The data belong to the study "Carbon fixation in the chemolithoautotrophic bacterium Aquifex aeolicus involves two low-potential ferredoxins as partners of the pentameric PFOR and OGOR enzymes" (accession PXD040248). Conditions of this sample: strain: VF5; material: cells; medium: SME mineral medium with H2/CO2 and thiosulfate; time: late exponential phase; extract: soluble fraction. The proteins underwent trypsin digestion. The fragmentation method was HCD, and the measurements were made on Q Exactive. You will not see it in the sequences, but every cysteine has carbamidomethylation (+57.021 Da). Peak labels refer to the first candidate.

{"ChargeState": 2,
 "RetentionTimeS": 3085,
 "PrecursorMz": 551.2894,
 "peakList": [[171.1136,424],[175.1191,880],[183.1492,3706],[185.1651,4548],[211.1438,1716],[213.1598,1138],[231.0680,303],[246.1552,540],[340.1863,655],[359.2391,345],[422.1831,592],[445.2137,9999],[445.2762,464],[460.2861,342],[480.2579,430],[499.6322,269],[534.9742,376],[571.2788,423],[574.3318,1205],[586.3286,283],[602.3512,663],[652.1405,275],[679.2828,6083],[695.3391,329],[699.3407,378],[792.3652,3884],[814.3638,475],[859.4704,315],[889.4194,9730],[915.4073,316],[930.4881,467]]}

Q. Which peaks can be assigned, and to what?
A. 175.12 y1; 183.15 IP-CO internal; 185.17 a2; 211.14 IP internal; 213.16 b2; 340.19 PLE internal; 422.18 y3; 445.21 y7^2; 679.28 y5; 792.37 y6; 889.42 y7

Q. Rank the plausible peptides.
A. VIPLEQCSR (prob. 99%)
Another precursor seems to contribute: NEDRIADTCNTLAR, 3+, precursor 550.26. Ions: 246.16 y2; 359.24 y3; 460.29 y4; 574.33 y5; 699.34 b6; 814.36 b7